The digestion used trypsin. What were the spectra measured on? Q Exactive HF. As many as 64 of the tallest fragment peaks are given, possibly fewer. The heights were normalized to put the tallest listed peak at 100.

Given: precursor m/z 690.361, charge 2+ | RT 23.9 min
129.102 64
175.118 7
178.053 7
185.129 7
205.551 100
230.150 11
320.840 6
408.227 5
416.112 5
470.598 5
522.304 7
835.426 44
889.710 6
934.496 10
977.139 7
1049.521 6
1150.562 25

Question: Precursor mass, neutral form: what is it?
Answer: It is 1378.707 Da, since (m/z − 1.00728) × 2 gives that value.

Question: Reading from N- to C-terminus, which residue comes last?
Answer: R = arginine.

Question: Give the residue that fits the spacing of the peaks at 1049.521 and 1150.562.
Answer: The gap equals 101.041 and corresponds to threonine (T), which has a residue mass of 101.048.

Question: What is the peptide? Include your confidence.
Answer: TKTDVPTDYIAR
Conf.: 0.99

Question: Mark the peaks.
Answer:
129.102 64 ?
175.118 7 y_1
178.053 7 ?
185.129 7 ?
205.551 100 ?
230.150 11 b_2
320.840 6 ?
408.227 5 ?
416.112 5 ?
470.598 5 ?
522.304 7 y_4
835.426 44 y_7
889.710 6 ?
934.496 10 y_8
977.139 7 ?
1049.521 6 y_9
1150.562 25 y_10

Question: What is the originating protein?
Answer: 3-hexulose-6-phosphate synthase (PF0220, Q8U472), residues 393 to 404; number of other genes with the same peptide: 1.

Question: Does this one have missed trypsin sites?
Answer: n = 1; after K2.